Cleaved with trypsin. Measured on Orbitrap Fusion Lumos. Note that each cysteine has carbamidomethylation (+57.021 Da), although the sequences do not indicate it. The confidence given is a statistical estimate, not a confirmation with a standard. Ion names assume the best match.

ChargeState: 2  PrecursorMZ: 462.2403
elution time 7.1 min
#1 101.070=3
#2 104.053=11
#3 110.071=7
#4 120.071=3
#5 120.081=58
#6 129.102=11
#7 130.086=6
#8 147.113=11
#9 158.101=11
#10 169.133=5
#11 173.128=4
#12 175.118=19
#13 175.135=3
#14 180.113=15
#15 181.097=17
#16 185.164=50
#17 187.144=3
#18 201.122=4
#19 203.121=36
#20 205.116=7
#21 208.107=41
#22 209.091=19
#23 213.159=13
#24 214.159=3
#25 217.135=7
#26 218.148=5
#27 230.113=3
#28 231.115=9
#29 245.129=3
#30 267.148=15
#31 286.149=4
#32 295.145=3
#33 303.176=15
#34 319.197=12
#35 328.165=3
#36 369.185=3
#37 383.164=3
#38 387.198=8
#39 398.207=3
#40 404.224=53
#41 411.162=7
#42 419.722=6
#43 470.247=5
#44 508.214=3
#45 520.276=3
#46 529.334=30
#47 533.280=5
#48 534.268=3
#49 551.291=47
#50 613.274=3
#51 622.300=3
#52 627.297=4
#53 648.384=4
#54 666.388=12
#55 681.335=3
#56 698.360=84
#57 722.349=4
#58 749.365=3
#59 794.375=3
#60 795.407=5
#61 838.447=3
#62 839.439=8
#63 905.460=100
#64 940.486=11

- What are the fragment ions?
  y1 at 175.118 | y2 at 303.176 | y3 at 404.224 | y4 at 551.291 | y5 at 698.360 | y6 at 795.407 | y6 2+ at 398.207 | b6 at 749.365 | y2-NH3 at 286.149 | y3-NH3 at 387.198 | y4-H2O at 533.280 | y4-NH3 at 534.268 | y5-NH3 at 681.335 | b2-H2O at 208.107 | b2-NH3 at 209.091 | a1 at 101.070 | int TQ at 230.113 | int PF at 245.129 | int FF-CO at 267.148 | int FF at 295.145 | immonium F at 120.081

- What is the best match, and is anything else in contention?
  QPFFTQR - almost certain

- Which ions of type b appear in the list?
  b6.